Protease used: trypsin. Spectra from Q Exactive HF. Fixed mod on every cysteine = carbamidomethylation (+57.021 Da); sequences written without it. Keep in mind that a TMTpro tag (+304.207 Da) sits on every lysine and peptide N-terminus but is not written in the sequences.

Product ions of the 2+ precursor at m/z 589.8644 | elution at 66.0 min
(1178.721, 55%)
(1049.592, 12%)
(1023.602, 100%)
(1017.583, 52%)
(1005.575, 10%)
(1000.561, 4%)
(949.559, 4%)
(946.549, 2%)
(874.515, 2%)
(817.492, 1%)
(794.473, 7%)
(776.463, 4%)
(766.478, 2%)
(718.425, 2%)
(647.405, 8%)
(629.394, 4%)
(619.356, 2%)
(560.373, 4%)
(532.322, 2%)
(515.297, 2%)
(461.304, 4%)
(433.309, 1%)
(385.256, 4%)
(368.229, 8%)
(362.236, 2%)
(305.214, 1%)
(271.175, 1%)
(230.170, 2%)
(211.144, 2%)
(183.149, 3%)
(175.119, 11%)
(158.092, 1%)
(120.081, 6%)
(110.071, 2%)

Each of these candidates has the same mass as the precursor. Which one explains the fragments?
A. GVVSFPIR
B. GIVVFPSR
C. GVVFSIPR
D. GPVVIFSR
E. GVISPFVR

Choice A, GVVSFPIR.

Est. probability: 99%
Peak identities:
mz,ion
175.119,y(1)
385.256,y(3)
532.322,y(4)
619.356,y(5)
718.425,y(6)
817.492,y(7)
362.236,b(1)
461.304,b(2)
560.373,b(3)
647.405,b(4)
794.473,b(5)
158.092,y(1)-NH3
271.175,y(2)-NH3
368.229,y(3)-NH3
515.297,y(4)-NH3
629.394,b(4)-H2O
776.463,b(5)-H2O
433.309,a(2)
766.478,a(5)
1178.721,prec
120.081,immonium F
305.214,whole tag